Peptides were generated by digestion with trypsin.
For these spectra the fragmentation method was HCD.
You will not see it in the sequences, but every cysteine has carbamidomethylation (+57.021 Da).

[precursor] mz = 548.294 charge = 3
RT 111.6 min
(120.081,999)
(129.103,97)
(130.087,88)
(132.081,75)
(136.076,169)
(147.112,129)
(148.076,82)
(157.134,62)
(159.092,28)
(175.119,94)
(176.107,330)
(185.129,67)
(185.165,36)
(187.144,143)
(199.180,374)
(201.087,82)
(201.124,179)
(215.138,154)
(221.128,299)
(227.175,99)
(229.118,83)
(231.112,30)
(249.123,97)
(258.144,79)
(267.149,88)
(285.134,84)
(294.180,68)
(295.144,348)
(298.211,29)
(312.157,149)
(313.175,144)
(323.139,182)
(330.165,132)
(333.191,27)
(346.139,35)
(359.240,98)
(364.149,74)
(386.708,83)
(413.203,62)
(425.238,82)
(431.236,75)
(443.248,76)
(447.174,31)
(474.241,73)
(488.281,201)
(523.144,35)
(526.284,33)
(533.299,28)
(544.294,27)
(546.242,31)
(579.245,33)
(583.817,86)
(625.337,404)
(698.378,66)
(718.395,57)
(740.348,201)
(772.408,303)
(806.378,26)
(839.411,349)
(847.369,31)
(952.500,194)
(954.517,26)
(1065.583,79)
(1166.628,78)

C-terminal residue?
Lysine (K).

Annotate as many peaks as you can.
m/z 147.112: y1 +K
m/z 294.180: y2 +F
m/z 431.236: y3 +H
m/z 740.348: y6 +DGH
m/z 839.411: y7 +V
m/z 952.500: y8 +I
m/z 1065.583: y9 +L
m/z 533.299: y9²⁺
m/z 1166.628: y10 +T
m/z 583.817: y10²⁺
m/z 249.123: b2 +FT
m/z 364.149: b3 +D
m/z 129.103: y1-H2O
m/z 130.087: y1-NH3
m/z 231.112: b2-H2O
m/z 346.139: b3-H2O
m/z 221.128: a2
m/z 312.157: int. TDI-H2O
m/z 330.165: int. TDI
m/z 443.248: int. DITL
m/z 447.174: int. DGHH
m/z 120.081: Imm-F

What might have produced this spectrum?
{"FTDITLIVDGHHFK": 0.99}

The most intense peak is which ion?
m/z 120.081: Imm-F, the immonium ion of phenylalanine.